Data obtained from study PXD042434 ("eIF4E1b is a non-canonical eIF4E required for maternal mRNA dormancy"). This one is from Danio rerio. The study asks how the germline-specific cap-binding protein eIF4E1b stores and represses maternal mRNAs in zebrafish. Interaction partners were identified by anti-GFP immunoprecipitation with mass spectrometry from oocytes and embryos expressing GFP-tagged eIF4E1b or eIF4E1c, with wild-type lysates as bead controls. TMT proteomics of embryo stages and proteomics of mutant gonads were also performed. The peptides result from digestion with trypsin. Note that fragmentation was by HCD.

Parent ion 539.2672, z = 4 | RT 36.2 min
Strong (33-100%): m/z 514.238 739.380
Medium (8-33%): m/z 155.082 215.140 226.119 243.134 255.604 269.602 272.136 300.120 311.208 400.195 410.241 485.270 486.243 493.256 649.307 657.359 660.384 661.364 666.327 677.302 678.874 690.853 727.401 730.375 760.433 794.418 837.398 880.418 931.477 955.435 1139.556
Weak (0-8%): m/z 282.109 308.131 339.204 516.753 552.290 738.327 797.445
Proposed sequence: no peptide assigned